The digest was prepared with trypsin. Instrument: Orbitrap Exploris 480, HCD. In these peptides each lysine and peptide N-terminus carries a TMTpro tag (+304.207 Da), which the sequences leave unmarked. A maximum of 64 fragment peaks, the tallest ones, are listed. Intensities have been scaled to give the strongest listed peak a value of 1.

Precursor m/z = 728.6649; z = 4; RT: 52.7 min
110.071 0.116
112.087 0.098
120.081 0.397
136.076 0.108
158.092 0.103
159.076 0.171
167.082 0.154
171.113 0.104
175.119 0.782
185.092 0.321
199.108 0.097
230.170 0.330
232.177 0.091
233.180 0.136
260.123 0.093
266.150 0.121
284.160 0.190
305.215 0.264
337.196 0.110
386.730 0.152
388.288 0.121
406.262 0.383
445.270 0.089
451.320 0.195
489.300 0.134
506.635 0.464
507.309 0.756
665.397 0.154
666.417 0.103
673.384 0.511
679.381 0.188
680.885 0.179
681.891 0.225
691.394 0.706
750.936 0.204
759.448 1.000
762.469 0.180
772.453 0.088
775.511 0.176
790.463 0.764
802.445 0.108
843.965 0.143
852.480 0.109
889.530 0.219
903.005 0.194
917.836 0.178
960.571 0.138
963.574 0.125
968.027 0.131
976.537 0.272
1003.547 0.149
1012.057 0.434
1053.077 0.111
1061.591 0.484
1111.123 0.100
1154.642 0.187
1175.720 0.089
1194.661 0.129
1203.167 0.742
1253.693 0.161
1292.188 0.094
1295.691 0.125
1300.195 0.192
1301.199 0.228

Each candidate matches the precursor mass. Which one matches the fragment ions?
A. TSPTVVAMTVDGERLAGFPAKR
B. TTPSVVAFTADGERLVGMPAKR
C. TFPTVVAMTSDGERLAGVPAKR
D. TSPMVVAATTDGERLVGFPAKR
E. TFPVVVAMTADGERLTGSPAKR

Answer B: TTPSVVAFTADGERLVGMPAKR.

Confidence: almost certain, 99%
Annotated peaks:
ion	m/z
y(1)	175.119
y(4)	775.511
y(6)	963.574
y(8)	1175.720
y(9) 2+	666.417
y(11) 2+	759.448
y(11) 3+	506.635
y(13) 2+	852.480
y(14) 2+	903.005
y(15) 2+	976.537
y(16) 2+	1012.057
y(17) 2+	1061.591
y(18) 2+	1111.123
y(19) 2+	1154.642
y(20) 2+	1203.167
y(20) 3+	802.445
y(21) 2+	1253.693
b(1)	406.262
b(2)	507.309
b(4)	691.394
b(5)	790.463
b(6)	889.530
b(7)	960.571
b(17) 2+	1003.547
y(1)-NH3	158.092
y(5)-NH3 2+	445.270
y(11)-NH3 2+	750.936
y(13)-NH3 2+	843.965
y(15)-NH3 2+	968.027
y(17)-NH3 2+	1053.077
y(20)-NH3 2+	1194.661
b(2)-H2O	489.300
b(4)-H2O	673.384
b(5)-H2O	772.453
a(5)	762.469
int(PS-H2O)	167.082
int(VA)	171.113
int(PS)	185.092
int(TP)	199.108
int(PSV-H2O)	266.150
int(PSV)	284.160
R-NH3 immonium	112.087
F immonium	120.081
tag ion	305.215